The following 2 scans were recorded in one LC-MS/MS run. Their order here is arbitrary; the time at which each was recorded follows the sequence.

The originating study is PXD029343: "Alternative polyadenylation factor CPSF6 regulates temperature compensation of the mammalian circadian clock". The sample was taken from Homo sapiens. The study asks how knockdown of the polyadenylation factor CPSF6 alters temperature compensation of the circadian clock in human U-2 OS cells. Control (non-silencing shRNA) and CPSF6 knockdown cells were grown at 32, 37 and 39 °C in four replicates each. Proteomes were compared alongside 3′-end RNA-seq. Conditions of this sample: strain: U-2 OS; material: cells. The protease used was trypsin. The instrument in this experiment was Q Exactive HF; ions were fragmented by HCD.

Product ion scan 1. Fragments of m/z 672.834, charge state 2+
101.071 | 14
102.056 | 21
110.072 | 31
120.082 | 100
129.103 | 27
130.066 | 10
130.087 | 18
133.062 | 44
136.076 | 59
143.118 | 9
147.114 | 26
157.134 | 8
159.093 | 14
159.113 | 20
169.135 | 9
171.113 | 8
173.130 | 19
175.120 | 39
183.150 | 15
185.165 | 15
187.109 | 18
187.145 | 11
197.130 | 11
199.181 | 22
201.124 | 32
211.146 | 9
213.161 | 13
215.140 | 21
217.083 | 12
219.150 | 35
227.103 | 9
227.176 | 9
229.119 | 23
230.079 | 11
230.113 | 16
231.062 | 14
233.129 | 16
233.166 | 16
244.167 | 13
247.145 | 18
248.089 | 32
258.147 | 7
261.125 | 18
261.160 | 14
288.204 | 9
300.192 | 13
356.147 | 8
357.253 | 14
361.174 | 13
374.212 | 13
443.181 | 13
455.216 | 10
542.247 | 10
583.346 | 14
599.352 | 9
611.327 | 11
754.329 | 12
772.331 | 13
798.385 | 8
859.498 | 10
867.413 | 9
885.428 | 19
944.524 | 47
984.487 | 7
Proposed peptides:
1) SPEEVTELVLDN (99%)
Explained peaks:
immonium E: 102.056
y1: 133.062
y2-18: 230.079
y2-17: 231.062
y2: 248.089
y3: 361.174
b4: 443.181
b5: 542.247
b7-18: 754.329
b7: 772.331
b8-18: 867.413
b8: 885.428
b9: 984.487
tR = 79.9 min

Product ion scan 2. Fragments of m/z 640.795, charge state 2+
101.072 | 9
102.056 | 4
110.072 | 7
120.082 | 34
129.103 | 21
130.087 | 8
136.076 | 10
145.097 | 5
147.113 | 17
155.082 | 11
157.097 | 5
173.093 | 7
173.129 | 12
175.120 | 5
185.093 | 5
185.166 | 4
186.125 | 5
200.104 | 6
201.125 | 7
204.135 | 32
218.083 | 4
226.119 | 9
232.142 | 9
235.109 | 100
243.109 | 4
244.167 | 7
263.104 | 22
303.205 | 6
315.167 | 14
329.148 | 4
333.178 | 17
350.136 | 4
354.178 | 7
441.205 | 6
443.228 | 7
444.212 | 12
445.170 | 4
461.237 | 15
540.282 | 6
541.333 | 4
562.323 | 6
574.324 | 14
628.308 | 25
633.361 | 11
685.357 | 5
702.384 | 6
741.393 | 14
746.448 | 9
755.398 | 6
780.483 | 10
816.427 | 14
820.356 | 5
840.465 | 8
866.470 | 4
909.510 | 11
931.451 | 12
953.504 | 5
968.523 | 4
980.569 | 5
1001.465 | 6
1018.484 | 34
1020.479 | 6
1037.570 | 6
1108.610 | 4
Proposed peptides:
1) N[Deamidated]FSDNQLQEGK (98%)
Explained peaks:
immonium Q: 101.072
immonium E: 102.056
immonium F: 120.082
y1-18: 129.103
y1-17: 130.087
y1: 147.113
y2-18: 186.125
y2: 204.135
a2: 235.109
int NQ: 243.109
b2: 263.104
y3-18: 315.167
y3: 333.178
b3: 350.136
y4-18: 443.228
y4-17: 444.212
int SDNQ: 445.170
y4: 461.237
y5: 574.324
y6-17: 685.357
y6: 702.384
y7: 816.427
b7: 820.356
y8: 931.451
y9-17: 1001.465
y9: 1018.484
tR = 37.6 min